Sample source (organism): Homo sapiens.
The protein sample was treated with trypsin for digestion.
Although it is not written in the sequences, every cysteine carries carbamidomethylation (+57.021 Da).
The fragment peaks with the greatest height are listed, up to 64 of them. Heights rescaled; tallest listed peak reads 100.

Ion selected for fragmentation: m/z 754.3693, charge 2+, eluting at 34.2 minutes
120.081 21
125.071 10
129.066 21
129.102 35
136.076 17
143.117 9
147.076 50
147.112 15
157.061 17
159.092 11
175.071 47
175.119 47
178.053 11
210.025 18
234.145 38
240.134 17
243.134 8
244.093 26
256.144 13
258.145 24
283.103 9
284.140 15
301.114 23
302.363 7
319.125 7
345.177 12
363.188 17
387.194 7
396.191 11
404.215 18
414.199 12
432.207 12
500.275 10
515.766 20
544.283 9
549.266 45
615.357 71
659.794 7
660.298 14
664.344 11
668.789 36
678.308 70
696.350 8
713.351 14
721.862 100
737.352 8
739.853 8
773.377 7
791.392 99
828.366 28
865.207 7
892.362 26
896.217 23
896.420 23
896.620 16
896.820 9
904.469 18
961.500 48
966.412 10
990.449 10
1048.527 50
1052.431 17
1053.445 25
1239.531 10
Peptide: ERSSSGLLEWESK
Estimated probability: 99%
Molecular formula: C64H102N18O24
Calculated monoisotopic mass: 1506.7314 Da
Mass error: -4.9 ppm
Intensity explained: 38%
Cleavages seen: 9 of 12
From protein: Heterogeneous nuclear ribonucleoprotein L (HNRNPL, P14866)
Residues: 540-552
Organism: Homo sapiens
Neutral mass: 1506.724 Da
Peptide ends: one end was not made by the enzyme
Residues whose order the peaks leave open: E1-S4
Peaks accounted for: y1 at 147.112, y2 at 234.145, y3 at 363.188, y4 at 549.266, y5 at 678.308, y6 at 791.392, y7 at 904.469, y8 at 961.500, y9 at 1048.527, y1-H2O at 129.102, y3-H2O at 345.177, y5-H2O at 660.298, y6-H2O at 773.377, y6-H2O^2 at 387.194, y9-H2O^2 at 515.766, internal SGL-H2O at 240.134, internal SGL at 258.145, internal SSSG at 319.125, imm(W) at 159.092